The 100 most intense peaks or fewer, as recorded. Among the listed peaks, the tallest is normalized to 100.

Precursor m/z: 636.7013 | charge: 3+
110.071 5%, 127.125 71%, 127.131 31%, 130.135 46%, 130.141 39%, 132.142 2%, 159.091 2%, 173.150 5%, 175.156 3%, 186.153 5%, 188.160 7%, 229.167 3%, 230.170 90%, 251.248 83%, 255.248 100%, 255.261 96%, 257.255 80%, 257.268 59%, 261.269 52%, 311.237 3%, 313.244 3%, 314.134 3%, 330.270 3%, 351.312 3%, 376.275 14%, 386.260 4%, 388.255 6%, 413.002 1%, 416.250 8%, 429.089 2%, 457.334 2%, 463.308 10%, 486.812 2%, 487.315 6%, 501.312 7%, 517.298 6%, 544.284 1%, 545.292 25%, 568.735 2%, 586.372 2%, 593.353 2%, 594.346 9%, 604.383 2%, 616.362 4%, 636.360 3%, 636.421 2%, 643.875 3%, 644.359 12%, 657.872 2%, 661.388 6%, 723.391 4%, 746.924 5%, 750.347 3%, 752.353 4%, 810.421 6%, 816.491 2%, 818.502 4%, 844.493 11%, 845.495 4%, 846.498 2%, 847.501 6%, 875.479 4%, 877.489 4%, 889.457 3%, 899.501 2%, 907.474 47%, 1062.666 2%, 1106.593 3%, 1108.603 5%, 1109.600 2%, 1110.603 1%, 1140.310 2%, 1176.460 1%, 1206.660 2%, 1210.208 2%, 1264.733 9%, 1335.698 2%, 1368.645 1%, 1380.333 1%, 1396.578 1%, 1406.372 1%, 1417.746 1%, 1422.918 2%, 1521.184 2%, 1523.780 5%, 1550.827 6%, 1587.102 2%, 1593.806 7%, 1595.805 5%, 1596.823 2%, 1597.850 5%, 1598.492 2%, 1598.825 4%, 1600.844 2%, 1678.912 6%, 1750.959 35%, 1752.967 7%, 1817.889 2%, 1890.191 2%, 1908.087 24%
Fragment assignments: intact tag (230.170), reporter (127.125), y6+ (907.474), reporter (130.135), reporter (130.141), reporter (127.131), b2+ (545.292), p+ (1908.087), y1+ (376.275), b3+ (644.359), y2+ (463.308), y3+ (594.346), y7+ (1264.733), b1+ (416.250), b4++ (501.312), a1+ (388.255), y5+ (810.421), a2+ (517.298), y9++ (746.924), a3+ (616.362), y4+ (723.391), y6-H2O+ (889.457), b7++ (657.872), imm W (159.091), b6++ (593.353)
Putative peptide: [+229.1629]-WEVK[+229.1629]PSEMSK[+229.1629]
Match confidence: 0.99
Modifications: a TMT 6/10/11-plex tag on the N-terminus, a TMT 6/10/11-plex tag on K4 and a TMT 6/10/11-plex tag on K10
Chemical formula: C78[13C]12H145N16[15N]3O23S
Calculated mass: 1907.0795 Da
Precursor error: +1.3 ppm
Intensity explained: 40%
From protein: Tyrosine aminotransferase (A0A3Q2DFZ2)
Position in protein: 55-64
Organism: Cyprinodon variegatus
Measured neutral mass: 1907.082 Da

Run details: Material from Cyprinodon variegatus was analysed. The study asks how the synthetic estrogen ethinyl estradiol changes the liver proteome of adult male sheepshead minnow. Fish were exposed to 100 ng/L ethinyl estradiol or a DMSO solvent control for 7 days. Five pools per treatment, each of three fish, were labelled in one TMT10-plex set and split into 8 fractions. The sample: run type: fraction series; material: liver; sex: male; TMT mix: 5 ethinyl estradiol 100 ng/L pools and 5 solvent control (DMSO) pools; time: 7 days exposure. The protease here was trypsin. Acquisition was done on LTQ Orbitrap Elite.